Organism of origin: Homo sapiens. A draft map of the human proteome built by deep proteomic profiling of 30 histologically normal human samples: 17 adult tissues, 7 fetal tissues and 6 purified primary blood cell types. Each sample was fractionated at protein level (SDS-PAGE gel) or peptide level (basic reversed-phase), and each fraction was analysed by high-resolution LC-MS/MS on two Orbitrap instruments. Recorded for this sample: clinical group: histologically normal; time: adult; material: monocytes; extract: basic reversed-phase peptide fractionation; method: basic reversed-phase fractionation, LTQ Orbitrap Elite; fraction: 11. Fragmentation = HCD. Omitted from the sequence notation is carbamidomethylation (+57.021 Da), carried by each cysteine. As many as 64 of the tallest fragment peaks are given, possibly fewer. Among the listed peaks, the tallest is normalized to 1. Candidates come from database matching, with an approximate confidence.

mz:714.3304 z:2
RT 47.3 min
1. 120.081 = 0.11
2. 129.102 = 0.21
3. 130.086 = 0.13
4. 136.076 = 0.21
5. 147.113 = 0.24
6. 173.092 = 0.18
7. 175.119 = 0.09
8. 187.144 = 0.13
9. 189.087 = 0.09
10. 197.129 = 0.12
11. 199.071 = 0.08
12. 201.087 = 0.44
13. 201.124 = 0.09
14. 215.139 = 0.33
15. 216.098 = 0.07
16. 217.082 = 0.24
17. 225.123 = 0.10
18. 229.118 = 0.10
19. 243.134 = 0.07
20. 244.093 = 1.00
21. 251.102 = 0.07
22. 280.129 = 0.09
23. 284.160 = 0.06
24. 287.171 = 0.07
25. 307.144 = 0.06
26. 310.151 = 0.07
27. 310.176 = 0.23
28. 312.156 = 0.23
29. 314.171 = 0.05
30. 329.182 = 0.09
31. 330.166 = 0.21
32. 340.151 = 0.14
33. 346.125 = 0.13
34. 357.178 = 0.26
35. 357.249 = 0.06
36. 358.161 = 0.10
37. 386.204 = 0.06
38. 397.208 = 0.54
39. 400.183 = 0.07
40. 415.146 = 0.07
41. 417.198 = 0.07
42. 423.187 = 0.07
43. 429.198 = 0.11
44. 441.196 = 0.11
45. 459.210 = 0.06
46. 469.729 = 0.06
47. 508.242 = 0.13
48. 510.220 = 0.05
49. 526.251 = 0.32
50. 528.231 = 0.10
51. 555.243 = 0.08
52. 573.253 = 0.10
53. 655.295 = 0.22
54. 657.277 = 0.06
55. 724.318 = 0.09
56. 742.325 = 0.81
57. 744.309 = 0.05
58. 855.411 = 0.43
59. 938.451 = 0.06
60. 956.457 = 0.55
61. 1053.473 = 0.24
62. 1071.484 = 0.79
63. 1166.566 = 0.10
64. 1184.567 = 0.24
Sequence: [Carbamyl]-AELDTLSEESYK, probability 99%
PTMs: carbamylation on the N-terminus | Molecular formula: C60H94N14O26 | Calculated monoisotopic mass: 1426.6464 Da | Explained intensity: 82% | Order taken from the database: A1-E2
Annotation:
129.102 y1-H2O
130.086 y1-NH3
136.076 Imm-Y
147.113 y1
187.144 internal TL-CO
189.087 internal DT-CO
197.129 internal TL-H2O
199.071 internal DT-H2O
201.124 internal LS
215.139 internal TL
216.098 a2
217.082 internal DT
225.123 internal EL-H2O
229.118 internal LD
243.134 internal EL
244.093 b2
251.102 internal SY
310.176 y2
312.156 internal LDT-H2O
329.182 a3
330.166 internal LDT
340.151 internal ELD-H2O
346.125 internal SEE
357.178 b3
358.161 internal ELD
397.208 y3
417.198 internal DTLS
459.210 internal ELDT
469.729 y8-H2O++
508.242 y4-H2O
526.251 y4
555.243 b5-H2O
573.253 b5
655.295 y5
724.318 y6-H2O
742.325 y6
855.411 y7
938.451 y8-H2O
956.457 y8
1053.473 y9-H2O
1071.484 y9
1166.566 y10-H2O
1184.567 y10